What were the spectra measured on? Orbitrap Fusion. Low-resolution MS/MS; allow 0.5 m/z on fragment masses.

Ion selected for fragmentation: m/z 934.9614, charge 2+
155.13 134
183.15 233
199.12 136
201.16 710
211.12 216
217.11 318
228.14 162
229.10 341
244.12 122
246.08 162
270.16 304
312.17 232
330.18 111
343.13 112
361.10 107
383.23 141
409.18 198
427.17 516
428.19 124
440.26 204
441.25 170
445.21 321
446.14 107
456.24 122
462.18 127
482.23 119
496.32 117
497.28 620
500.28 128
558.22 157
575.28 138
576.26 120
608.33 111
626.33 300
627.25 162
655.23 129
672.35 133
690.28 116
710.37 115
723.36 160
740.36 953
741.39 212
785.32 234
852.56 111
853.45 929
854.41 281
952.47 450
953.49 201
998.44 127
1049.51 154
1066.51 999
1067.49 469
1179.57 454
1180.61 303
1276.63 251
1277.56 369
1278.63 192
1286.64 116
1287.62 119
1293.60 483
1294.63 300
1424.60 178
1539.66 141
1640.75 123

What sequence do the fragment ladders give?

For precursor m/z 934.9614 and charge 2+: neutral mass 1867.908 Da.

We read the y series from the C-terminus, starting from water plus a proton (19.018):
y 155.13: +136.11 = a gap, left open
y 270.16: +115.03 = D
y 383.23: +113.07 = L/I
y 440.26: +57.03 = G
y 497.28: +57.02 = G
y 626.33: +129.05 = E
y 740.36: +114.03 = N
y 853.45: +113.09 = L/I
y 952.47: +99.02 = V
y 1066.51: +114.04 = N
y 1179.57: +113.06 = L/I
y 1293.60: +114.03 = N
y 1424.60: +131.00 = M
y 1539.66: +115.06 = D
y 1640.75: +101.09 = T
Final y -> MH+: 228.17 = perhaps D + L/I, or E + V, or M + P, or N + N (order unknown)

b ladder, read from the N-terminal end, beginning with a proton (1.007):
b2 229.10: +228.09 = perhaps D + L/I, or E + V, or M + P, or N + N (order unknown)
b3 330.18: +101.08 = T
b4 445.21: +115.03 = D
b5 576.26: +131.05 = M
b6 690.28: +114.02 = N

What the steps support is {228.09}TDMNLNVLNEGGLD{136.11}; they leave the rest open. I and L are not distinguished.

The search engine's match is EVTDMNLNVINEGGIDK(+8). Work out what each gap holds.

EV weighs 228.111, for the gap of 228.09.
K(+8) weighs 136.109, for the gap of 136.11.
Whole peptide: calculated 1867.908 Da, measured 1867.908.

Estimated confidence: near certain, 99%
Fragment ions:
y1 155.13
a2 201.16
b2-H2O 211.12
b2 229.10
y2 270.16
b3-H2O 312.17
b3 330.18
y3 383.23
b4-H2O or y8^2+ 427.17
y4 440.26
b4 445.21
b4 M+1 446.14
y5 497.28
b5-H2O 558.22
b5 576.26
y6-H2O 608.33
y6 626.33
y6 M+1 627.25
b6-H2O 672.35
b6 690.28
y7-NH3 723.36
y7 740.36
y7 M+1 741.39
b7-H2O 785.32
y8 853.45
y8 M+1 854.41
y9 952.47
y9 M+1 953.49
b9-H2O 998.44
y10-NH3 1049.51
y10 1066.51
y10 M+1 1067.49
y11 1179.57
y11 M+1 1180.61
y12-NH3 1276.63
y12 1293.60
y12 M+1 1294.63
y13 1424.60
y14 1539.66
y15 1640.75